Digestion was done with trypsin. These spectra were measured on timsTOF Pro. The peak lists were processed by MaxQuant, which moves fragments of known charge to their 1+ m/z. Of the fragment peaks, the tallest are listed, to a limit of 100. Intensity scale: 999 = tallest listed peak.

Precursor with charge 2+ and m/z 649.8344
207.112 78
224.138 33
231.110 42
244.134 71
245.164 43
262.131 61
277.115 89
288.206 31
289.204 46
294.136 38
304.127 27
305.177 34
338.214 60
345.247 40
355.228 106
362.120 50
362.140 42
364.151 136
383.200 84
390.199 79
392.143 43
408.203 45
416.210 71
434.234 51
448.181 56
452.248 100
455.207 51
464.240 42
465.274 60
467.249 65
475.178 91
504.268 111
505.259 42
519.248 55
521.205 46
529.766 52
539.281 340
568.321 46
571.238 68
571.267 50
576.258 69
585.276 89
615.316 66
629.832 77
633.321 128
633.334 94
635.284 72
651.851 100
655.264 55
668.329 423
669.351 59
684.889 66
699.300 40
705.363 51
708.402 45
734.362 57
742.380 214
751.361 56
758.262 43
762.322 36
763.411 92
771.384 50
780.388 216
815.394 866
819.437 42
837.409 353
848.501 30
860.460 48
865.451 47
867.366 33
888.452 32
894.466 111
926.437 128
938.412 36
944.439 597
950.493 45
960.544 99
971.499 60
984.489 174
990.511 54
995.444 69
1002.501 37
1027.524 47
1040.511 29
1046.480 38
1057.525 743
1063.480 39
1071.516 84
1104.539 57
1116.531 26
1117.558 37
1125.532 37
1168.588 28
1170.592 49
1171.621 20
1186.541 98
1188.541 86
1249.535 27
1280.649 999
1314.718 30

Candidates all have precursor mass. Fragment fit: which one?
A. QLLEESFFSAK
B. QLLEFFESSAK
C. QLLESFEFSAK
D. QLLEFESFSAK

D, which is QLLEFESFSAK. b and y ions matched: 8 for A, 8 for B, 8 for C and 10 for D.

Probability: 99%
Fragment assignments:
224.138  b2-H2O
305.177  y3
355.228  b3
364.151  FES internal
390.199  LEF internal
408.203  y7++
434.234  y4-H2O
452.248  y4
467.249  b4-NH3
519.248  LEFE internal
539.281  y5
668.329  y6
742.380  b6-H2O
815.394  y7
926.437  y8-H2O
944.439  y8
1040.511  y9-NH3
1057.525  y9
1170.592  y10